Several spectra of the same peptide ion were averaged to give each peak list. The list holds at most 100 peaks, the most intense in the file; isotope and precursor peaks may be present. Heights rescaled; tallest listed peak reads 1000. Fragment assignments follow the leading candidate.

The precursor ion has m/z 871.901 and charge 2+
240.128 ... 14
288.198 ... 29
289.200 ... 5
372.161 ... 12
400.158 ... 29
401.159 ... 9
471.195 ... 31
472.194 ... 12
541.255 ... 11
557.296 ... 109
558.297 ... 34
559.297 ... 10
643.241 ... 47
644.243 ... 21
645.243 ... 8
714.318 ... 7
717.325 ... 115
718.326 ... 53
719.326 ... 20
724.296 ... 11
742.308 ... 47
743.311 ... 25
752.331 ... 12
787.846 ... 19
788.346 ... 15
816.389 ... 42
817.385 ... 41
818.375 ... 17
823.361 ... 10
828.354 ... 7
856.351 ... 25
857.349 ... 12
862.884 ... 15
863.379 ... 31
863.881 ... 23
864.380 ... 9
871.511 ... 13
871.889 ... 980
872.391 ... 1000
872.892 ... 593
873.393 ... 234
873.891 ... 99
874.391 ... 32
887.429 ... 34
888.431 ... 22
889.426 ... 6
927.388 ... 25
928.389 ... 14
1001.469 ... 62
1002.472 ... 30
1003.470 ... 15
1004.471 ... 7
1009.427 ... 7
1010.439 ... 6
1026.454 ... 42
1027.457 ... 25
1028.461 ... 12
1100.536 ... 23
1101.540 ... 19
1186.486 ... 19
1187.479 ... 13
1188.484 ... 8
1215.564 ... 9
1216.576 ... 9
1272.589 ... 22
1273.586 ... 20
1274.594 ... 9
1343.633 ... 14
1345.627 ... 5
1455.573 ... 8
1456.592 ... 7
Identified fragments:
y2 +LR 288.198
y5 +PGD 557.296
y6 +C[Carbamidomethyl] 717.325
y7 +V 816.389
y8 +A 887.429
y9 +N 1001.469
y10 +V 1100.536
y11 +D 1215.564
y12 +G 1272.589
y13 +A 1343.633
y14^2 +C[Carbamidomethyl] 752.331
y15^2 +A 787.846
y16^2 +A 823.361
b3 +PAA 240.128
b4 +C[Carbamidomethyl] 400.158
b5 +A 471.195
b7 +GD 643.241
b8 +V 742.308
b9 +N 856.351
b10 +A 927.388
b11 +V 1026.454
b12 +C[Carbamidomethyl] 1186.486
b15 +PGD 1455.573
b8-H2O 724.296
b11-NH3 1009.427
a4 372.161
a8 714.318
a9 828.354
prec-H2O^2 862.884
prec-NH3^2 863.379
prec^2 871.889
y2+i 289.200
b4+i 401.159
b5+i 472.194
y5+i 558.297
y5+2i 559.297
b7+i 644.243
b7+2i 645.243
y6+i 718.326
y6+2i 719.326
b8+i 743.311
y15^2+i 788.346
y7+i 817.385
y7+2i 818.375
b9+i 857.349
prec-NH3^2+i 863.881
prec-NH3^2+2i 864.380
prec^2+i 872.391
prec^2+2i 872.892
prec^2+3i 873.393
y8+i 888.431
y8+2i 889.426
b10+i 928.389
y9+i 1002.472
y9+2i 1003.470
y9+3i 1004.471
b11-NH3+i 1010.439
b11+i 1027.457
b11+2i 1028.461
y10+i 1101.540
b12+i 1187.479
b12+2i 1188.484
y11+i 1216.576
y12+i 1273.586
y12+2i 1274.594
b15+i 1456.592
Sequence: PAAC[Carbamidomethyl]AGDVNAVC[Carbamidomethyl]PGDLR (99%)
Mods: carbamidomethylation on C4 and carbamidomethylation on C12 | Elemental formula: C70H115N23O25S2 | Monoisotopic mass: 1741.7876 Da | Matched intensity: 96% | Cleavages seen: 13 of 16 | Order taken from the database: P13-D15, L16-R17

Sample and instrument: The material is from Zea mays. The peptide ions were fragmented by CID.